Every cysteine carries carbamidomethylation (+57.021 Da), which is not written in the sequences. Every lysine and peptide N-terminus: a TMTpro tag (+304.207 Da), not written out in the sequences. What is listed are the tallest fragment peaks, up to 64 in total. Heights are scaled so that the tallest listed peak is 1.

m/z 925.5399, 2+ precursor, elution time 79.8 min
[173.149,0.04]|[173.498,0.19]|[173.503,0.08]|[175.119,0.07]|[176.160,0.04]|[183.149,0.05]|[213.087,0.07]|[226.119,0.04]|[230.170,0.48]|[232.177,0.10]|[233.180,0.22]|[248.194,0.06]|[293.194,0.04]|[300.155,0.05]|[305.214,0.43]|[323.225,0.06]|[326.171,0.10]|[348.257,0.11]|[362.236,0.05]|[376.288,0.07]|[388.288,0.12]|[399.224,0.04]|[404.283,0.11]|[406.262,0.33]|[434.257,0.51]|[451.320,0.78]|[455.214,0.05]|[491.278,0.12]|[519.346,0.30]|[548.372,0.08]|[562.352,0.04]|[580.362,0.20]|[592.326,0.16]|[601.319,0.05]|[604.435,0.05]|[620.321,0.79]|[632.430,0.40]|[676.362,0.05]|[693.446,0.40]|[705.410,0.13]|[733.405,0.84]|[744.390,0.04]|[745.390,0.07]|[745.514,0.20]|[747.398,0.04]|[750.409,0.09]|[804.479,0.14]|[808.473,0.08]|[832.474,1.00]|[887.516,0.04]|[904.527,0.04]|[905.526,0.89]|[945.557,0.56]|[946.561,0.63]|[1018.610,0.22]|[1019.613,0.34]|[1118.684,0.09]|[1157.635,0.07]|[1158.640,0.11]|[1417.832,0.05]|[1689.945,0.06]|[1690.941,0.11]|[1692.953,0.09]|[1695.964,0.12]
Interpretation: EGELVLPDLEK (very high)
Modified residues: only the fixed ones
Elemental formula: C71[13C]14H142N14[15N]4O26
Calculated monoisotopic mass: 1849.0694 Da
Bonds covered: 10 of 10
Measured neutral mass: 1849.065 Da
Stretches of unproven order: none
Peak identities: 213.087 -> int. PD | 300.155 -> int. GEL | 305.214 -> cleaved tag | 326.171 -> int. LPD | 399.224 -> int. GELV | 406.262 -> a1 | 434.257 -> b1 | 451.320 -> y1 | 455.214 -> int. PDLE | 491.278 -> b2 | 562.352 -> y2-H2O | 580.362 -> y2 | 592.326 -> a3 | 620.321 -> b3 | 693.446 -> y3 | 705.410 -> a4 | 733.405 -> b4 | 804.479 -> a5 | 808.473 -> y4 | 832.474 -> b5 | 887.516 -> y5-H2O | 905.526 -> y5 | 945.557 -> b6 | 946.561 -> b6 isotope | 1018.610 -> y6 | 1157.635 -> b8

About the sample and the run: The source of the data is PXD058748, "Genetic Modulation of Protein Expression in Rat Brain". Source organism: Rattus norvegicus. Enzyme: trypsin. Data were collected with HCD fragmentation on Orbitrap Fusion.